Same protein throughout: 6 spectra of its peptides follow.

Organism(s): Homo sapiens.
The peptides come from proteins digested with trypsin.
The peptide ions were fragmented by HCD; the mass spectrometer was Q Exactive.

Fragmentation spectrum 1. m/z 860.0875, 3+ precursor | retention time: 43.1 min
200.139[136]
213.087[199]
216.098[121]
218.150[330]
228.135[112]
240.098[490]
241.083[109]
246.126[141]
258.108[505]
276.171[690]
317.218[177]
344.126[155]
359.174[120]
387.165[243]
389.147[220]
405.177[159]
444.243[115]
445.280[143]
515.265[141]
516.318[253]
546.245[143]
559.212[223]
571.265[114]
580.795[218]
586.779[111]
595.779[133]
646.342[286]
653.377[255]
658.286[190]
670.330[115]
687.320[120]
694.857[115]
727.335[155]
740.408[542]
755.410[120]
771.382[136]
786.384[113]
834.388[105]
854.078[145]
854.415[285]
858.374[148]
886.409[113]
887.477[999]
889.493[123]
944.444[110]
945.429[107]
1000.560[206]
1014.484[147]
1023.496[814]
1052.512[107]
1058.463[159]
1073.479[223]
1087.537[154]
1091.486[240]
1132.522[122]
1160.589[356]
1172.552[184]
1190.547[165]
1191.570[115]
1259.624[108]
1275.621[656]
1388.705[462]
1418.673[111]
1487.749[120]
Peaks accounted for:
218.15 → y2 +AK
317.22 → y3 +V
445.28 → y4 +Q
516.32 → y5 +A
653.38 → y6 +H
740.41 → y7 +S
887.48 → y8 +F
444.24 → y8 2+
1000.56 → y9 +I
1160.59 → y10 +C[Carbamidomethyl]
580.80 → y10 2+
1275.62 → y11 +D
1388.71 → y12 +L
694.86 → y12 2+
1487.75 → y13 +V
1023.50 → y18 2+
1087.54 → y19 2+ +K
258.11 → b2 +EQ
405.18 → b3 +F
1091.49 → b9
546.25 → b9 2+
1190.55 → b10 +V
595.78 → b10 2+
1418.67 → b12 +LD
200.14 → y2-H2O
1014.48 → y18-H2O 2+
240.10 → b2-H2O
241.08 → b2-NH3
387.17 → b3-H2O
515.27 → b4-H2O
727.34 → b6-H2O
858.37 → b7-H2O
945.43 → b8-H2O
1073.48 → b9-H2O
1172.55 → b10-H2O
586.78 → b10-H2O 2+
854.08 → precursor-H2O 3+
854.42 → precursor-NH3 3+
213.09 → int(PD)
216.10 → int(SQ)
228.14 → int(QV)
276.17 → int(FK)
344.13 → int(PDM)
389.15 → int(LDC[Carbamidomethyl])
658.29 → int(PDMSQV)
Top hit: EQFKPDMSQVLDC[Carbamidomethyl]IFSHAQVAK
Est. probability: 0.99

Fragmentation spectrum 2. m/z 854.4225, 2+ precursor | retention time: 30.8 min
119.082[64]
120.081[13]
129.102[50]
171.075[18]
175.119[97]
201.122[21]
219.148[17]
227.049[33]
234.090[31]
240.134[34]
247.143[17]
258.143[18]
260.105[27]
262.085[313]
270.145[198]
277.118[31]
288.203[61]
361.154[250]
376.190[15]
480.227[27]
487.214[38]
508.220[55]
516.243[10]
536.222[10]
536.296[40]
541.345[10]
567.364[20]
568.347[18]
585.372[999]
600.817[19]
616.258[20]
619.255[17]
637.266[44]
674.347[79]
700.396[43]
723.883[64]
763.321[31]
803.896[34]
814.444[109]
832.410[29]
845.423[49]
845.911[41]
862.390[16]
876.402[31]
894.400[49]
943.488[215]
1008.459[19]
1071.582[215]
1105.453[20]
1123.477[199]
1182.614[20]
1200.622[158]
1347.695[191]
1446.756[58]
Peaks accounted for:
175.12 → y1 +R
288.20 → y2 +L
585.37 → y5 +PTV
700.40 → y6 +D
814.44 → y7 +N
943.49 → y8 +E
1071.58 → y9 +K
536.30 → y9 2+
1200.62 → y10 +E
600.82 → y10 2+
1347.70 → y11 +F
674.35 → y11 2+
1446.76 → y12 +V
723.88 → y12 2+
803.90 → y13 2+ +C[Carbamidomethyl]
262.09 → b2 +TC[Carbamidomethyl]
361.15 → b3 +V
508.22 → b4 +F
637.27 → b5 +E
894.40 → b7 +KE
1008.46 → b8 +N
1123.48 → b9 +D
567.36 → y5-H2O
568.35 → y5-NH3
1182.61 → y10-H2O
619.26 → b5-H2O
876.40 → b7-H2O
1105.45 → b9-H2O
234.09 → a2
480.23 → a4
845.42 → precursor-H2O 2+
845.91 → precursor-NH3 2+
201.12 → int(TV)
219.15 → int(VF-CO)
240.13 → int(EK-H2O)
247.14 → int(VF)
258.14 → int(EK)
260.11 → int(C[Carbamidomethyl]V)
277.12 → int(FE)
376.19 → int(VFE)
487.21 → int(KEND)
120.08 → immonium F
Top hit: TC[Carbamidomethyl]VFEKENDPTVLR
Est. probability: 0.99

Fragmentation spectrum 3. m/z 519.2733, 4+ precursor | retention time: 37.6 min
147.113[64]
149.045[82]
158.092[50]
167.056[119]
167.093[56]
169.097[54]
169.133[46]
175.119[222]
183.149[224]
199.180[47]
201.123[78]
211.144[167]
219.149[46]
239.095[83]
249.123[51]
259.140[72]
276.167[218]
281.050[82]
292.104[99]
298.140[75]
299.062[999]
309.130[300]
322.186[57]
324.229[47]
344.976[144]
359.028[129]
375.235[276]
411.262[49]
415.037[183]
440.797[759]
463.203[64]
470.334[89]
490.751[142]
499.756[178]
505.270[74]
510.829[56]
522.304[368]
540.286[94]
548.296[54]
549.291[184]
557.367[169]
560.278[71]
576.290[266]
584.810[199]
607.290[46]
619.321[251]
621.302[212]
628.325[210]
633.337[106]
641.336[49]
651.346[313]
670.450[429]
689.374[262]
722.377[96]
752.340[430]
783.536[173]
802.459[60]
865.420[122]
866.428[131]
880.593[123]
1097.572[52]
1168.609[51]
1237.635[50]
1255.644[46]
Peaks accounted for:
175.12 → y1 +R
276.17 → y2 +T
375.24 → y3 +V
522.30 → y4 +F
651.35 → y5 +E
722.38 → y6 +A
499.76 → b8 2+
1097.57 → b9 +V
549.29 → b9 2+
1168.61 → b10 +A
584.81 → b10 2+
1255.64 → b11 +S
628.33 → b11 2+
158.09 → y1-NH3
259.14 → y2-NH3
633.34 → y5-H2O
490.75 → b8-H2O 2+
540.29 → b9-H2O 2+
1237.64 → b11-H2O
619.32 → b11-H2O 2+
201.12 → a2
298.14 → int(PAE)
Top hit: LDLHRDFTVASPAEFVTR
Est. probability: 0.99

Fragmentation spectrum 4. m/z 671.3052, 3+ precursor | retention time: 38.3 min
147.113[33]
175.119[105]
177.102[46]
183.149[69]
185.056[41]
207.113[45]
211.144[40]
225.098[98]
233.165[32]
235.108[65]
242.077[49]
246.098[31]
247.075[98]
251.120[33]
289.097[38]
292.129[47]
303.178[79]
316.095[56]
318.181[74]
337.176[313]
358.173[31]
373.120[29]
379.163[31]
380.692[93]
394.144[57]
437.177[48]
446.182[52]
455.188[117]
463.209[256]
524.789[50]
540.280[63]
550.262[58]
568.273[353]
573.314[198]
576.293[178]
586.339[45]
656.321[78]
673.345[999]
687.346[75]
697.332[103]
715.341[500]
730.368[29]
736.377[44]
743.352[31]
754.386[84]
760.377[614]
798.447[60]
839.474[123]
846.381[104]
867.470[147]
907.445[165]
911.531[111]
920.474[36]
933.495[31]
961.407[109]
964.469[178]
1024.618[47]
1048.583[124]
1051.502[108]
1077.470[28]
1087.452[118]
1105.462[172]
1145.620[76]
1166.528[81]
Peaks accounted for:
175.12 → y1 +R
303.18 → y2 +Q
463.21 → y3 +C[Carbamidomethyl]
576.29 → y4 +L
673.35 → y5 +P
337.18 → y5 2+
760.38 → y6 +S
380.69 → y6 2+
907.45 → y7 +F
964.47 → y8 +G
1051.50 → y9 +S
1166.53 → y10 +D
225.10 → b2 +HS
455.19 → b4 +TE
568.27 → b5 +L
715.34 → b6 +F
358.17 → b6 2+
846.38 → b7 +M
961.41 → b8 +D
1105.46 → b10 +SG
446.18 → y3-NH3
656.32 → y5-NH3
743.35 → y6-NH3
437.18 → b4-H2O
550.26 → b5-H2O
697.33 → b6-H2O
1087.45 → b10-H2O
540.28 → a5
687.35 → a6
1077.47 → a10
183.15 → int(PL-CO)
207.11 → int(FS-CO)
211.14 → int(PL)
235.11 → int(FS)
247.08 → int(MD)
289.10 → int(C[Carbamidomethyl]Q)
292.13 → int(SGF)
379.16 → int(SGFS)
394.14 → int(FMD)
Top hit: HSTELFMDSGFSPLC[Carbamidomethyl]QR
Est. probability: 0.99

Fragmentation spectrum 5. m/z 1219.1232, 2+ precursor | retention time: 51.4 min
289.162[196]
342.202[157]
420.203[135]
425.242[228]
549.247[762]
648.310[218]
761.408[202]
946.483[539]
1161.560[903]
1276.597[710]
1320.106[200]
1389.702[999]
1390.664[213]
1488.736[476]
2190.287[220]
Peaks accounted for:
289.16 → y2 +NR
420.20 → y3 +M
549.25 → y4 +E
648.31 → y5 +V
761.41 → y6 +L
946.48 → y8 +GQ
1161.56 → y10 +SQ
1276.60 → y11 +D
1389.70 → y12 +L
1488.74 → y13 +V
342.20 → b3 +DIL
425.24 → b4-H2O
Top hit: DILTYTELVLDSQGQLVEMNR
Est. probability: 0.99

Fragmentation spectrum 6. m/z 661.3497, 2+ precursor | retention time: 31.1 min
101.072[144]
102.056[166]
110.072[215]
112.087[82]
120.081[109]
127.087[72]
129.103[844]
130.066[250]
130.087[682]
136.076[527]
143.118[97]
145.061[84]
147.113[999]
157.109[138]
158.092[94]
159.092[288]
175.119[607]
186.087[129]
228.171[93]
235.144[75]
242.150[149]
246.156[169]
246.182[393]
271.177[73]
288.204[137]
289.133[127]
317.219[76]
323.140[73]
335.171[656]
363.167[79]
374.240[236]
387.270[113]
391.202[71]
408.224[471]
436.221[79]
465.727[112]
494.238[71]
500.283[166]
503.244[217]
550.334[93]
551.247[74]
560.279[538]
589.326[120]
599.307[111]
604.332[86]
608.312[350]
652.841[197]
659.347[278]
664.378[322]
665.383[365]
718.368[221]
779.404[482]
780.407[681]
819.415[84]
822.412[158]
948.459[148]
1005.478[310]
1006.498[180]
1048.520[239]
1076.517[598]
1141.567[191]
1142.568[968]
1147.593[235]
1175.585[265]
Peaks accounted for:
147.11 → y1 +K
246.18 → y2 +V
317.22 → y3 +A
374.24 → y4 +G
604.33 → y6 +TE
589.33 → b4
718.37 → b5 +E
819.42 → b6 +T
948.46 → b7 +E
1005.48 → b8 +G
503.24 → b8 2+
1076.52 → b9 +A
1175.59 → b10 +V
129.10 → y1-H2O
130.09 → y1-NH3
228.17 → y2-H2O
465.73 → b7-H2O 2+
494.24 → b8-H2O 2+
1048.52 → a9
1147.59 → a10
652.84 → precursor-NH3 2+
102.06 → immonium E
112.09 → immonium R-NH3
120.08 → immonium F
159.09 → immonium W
Top hit: RWFVETEGAVK
Est. probability: 0.99

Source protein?
Acetyl-CoA carboxylase 2 (ACACB, O00763).